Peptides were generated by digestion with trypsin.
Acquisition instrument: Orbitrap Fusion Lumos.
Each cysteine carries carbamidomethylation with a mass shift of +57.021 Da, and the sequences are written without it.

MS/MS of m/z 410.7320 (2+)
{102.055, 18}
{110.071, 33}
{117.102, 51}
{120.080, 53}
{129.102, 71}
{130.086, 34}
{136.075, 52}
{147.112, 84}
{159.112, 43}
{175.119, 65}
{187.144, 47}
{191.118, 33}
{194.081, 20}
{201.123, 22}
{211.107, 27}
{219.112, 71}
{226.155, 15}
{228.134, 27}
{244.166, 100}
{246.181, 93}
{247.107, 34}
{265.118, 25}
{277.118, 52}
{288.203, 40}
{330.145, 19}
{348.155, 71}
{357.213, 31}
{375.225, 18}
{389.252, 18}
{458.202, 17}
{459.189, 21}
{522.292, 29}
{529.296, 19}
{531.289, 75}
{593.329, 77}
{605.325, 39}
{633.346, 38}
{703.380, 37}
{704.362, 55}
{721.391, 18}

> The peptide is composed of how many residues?
7 residues in total.

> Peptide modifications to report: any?
No modifications to list.

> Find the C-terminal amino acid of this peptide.
Lysine (K).

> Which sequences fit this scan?
- VQAFEVK (99%)

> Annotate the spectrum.
imm. E = 102.055 | imm. F = 120.080 | y1-H2O = 129.102 | y1-NH3 = 130.086 | y1 = 147.112 | b2-NH3 = 211.107 | b2 = 228.134 | y2 = 246.181 | int(AFE-H2O) = 330.145 | int(AFE) = 348.155 | y3-H2O = 357.213 | y3 = 375.225 | y4 = 522.292 | y5 = 593.329 | y6-H2O = 703.380 | y6-NH3 = 704.362 | y6 = 721.391

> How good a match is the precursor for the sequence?
Error +0.5 ppm vs. calculated m/z 410.7318.